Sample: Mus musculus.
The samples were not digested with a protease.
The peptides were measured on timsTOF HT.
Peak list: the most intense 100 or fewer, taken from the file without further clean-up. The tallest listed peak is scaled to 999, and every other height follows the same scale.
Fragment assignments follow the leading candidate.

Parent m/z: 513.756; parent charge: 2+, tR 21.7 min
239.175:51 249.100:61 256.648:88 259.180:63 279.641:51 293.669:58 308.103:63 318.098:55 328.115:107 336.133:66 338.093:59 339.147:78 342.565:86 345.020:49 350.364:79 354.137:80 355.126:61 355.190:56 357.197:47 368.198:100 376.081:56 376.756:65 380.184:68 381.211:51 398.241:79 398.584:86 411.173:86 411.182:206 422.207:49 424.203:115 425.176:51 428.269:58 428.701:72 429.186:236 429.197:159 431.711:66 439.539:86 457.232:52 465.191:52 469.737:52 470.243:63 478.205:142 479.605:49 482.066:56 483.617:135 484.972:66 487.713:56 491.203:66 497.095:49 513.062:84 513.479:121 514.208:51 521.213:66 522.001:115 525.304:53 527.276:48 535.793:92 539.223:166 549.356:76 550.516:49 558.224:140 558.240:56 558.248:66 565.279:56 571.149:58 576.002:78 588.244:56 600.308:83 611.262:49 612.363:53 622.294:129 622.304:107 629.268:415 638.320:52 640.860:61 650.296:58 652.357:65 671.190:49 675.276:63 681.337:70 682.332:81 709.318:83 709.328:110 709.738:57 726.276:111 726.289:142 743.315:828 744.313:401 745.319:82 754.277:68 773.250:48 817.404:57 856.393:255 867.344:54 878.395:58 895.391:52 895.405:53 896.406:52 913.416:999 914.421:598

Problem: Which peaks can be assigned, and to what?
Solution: 429.186 y3 +HSW, 558.224 y4 +E, 629.268 y5 +A, 743.315 y6 +N, 856.393 y7 +I, 428.701 y7^2, 913.416 y8 +G, 398.241 b4, 368.198 b7^2 +AEH, 411.182 y3-H2O, 611.262 y5-H2O, 726.289 y6-NH3, 895.405 y8-H2O, 381.211 b4-NH3, 425.176 int AEHS, 744.313 y6 13C, 745.319 y6 13C2, 896.406 y8-H2O 13C, 914.421 y8 13C

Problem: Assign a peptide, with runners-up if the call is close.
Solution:
  IGINAEHSW - firm

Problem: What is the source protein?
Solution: Carnitine O-palmitoyltransferase 1, liver isoform (Cpt1a, P97742), residues 467 to 475.

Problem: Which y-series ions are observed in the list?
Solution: y3, y4, y5, y6, y7 and y8.

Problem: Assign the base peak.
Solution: The peak at m/z 913.416 comes from y8, that is, the last 8 residues (GINAEHSW), charge 1+.